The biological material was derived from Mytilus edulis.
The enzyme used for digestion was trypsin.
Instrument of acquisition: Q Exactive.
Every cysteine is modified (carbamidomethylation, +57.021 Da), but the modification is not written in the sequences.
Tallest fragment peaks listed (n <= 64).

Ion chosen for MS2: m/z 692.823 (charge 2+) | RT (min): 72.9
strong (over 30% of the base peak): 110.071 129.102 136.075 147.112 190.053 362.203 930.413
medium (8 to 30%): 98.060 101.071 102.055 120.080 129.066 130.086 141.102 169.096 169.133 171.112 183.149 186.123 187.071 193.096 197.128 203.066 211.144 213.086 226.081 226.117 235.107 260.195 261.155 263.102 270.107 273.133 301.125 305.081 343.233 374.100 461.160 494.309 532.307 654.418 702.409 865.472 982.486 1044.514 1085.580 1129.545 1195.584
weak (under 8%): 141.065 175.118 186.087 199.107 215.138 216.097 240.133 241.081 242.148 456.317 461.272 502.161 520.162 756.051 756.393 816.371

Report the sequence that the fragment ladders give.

The precursor ion at m/z 692.823 carries charge 2+, so its neutral mass is 1383.631 Da.

From the C-terminus, the y series, with water plus one proton (19.018) as its origin:
y1 147.112: +128.094 = K
y2 261.155: +114.043 = N
y3 362.203: +101.048 = T
y4 461.272: +99.069 = V
y5 532.307: +71.035 = A
y7 702.409: +170.102 = a gap that could be A + V, or G + L/I
y8 865.472: +163.063 = Y
y 1195.584: +330.112 = an open gap
From the last y ion up to MH+: 189.05 = M(+15.99) with the terminal +42.01

b ions read from the N-terminal end; the starting point is a proton (1.007):
b1 190.053: +189.046 = M(+15.99) with the terminal +42.01
b2 305.081: +115.028 = D
b4 520.162: +215.081 = a gap that could be N + T, or Q + S

What the steps support is [+42.0106]-M[+15.9949]D(215.081 Da)Y(170.102 Da)AVTNK; they leave the rest open.

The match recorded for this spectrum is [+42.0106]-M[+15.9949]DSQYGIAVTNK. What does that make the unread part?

The gap of 215.081 is SQ, calculated 215.091.
The gap of 170.102 is GI, calculated 170.106.
Whole peptide: calculated 1383.634 Da, measured 1383.631.

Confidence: 99%
Assignments: imm(Q) 101.071 | y1-H2O 129.102 | y1-NH3 130.086 | imm(Y) 136.075 | y1 147.112 | b1 190.053 | b2-CH4SO 241.081 | int GIA 242.148 | y2 261.155 | b2 305.081 | y3 362.203 | b3-H2O 374.100 | y4 461.272 | b4-H2O 502.161 | b4 520.162 | y5 532.307 | y7 702.409 | y8 865.472 | y11 1195.584